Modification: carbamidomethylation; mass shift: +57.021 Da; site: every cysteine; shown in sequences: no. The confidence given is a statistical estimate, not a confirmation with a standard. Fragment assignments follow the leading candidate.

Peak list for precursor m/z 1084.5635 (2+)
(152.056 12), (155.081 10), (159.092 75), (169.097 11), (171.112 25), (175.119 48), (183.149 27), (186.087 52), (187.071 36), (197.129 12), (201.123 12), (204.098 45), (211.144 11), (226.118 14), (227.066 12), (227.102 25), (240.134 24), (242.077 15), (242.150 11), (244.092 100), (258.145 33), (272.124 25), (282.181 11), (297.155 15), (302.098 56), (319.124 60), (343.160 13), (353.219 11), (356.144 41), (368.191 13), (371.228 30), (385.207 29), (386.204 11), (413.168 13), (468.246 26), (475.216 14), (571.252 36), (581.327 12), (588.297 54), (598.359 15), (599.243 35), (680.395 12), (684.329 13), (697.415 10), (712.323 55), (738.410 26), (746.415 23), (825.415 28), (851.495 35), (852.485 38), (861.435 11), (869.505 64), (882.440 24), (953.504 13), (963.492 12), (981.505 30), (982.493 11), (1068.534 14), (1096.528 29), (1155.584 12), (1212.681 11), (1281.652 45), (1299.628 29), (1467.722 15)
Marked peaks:
- 204.098: y2
- 319.124: y3
- 475.216: y5
- 588.297: y6
- 1299.628: y12
- 171.112: b2
- 258.145: b3
- 371.228: b4
- 598.359: b6
- 697.415: b7
- 869.505: b9
- 1281.652: b13
- 1467.722: b14
- 186.087: y2-18
- 187.071: y2-17
- 302.098: y3-17
- 240.134: b3-18
- 353.219: b4-18
- 581.327: b6-17
- 680.395: b7-17
- 851.495: b9-18
- 852.485: b9-17
- 169.097: AP internal
- 201.123: SL internal
- 227.102: PE internal
- 244.092: DQ internal
- 272.124: GVD internal
- 343.160: VDQ internal
- 356.144: PEE internal
- 385.207: LGVD internal
- 386.204: NVTA internal
- 413.168: PEEG internal
- 599.243: PEEGW internal
- 712.323: PEEGWI internal
- 159.092: imm W
Top candidate: LGSLLNVTAPEEGWILGVDQG [confident]
Formula: C97H154N24O32
Calculated monoisotopic mass: 2167.1161 Da
Explained intensity: 69%
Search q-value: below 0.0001
Protein: Molybdopterin guanine dinucleotide synthesis (SPO0309, Q5LX89)
Protein positions: 246-266
Species: Ruegeria pomeroyi
Measured neutral mass: 2167.112 Da
Order taken from the database: L1-G2, L5-N6, T8-A9, P10-G13, G17-V18, Q20-G21

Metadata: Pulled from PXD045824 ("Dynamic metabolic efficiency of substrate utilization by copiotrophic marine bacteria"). The study covers Alteromonas macleodii and Ruegeria pomeroyi DSS-3. Sample details: strain: DSS-3; material: cells; medium: glucose + acetate. Protein digestion was performed with trypsin. Instrument of acquisition: Orbitrap Fusion.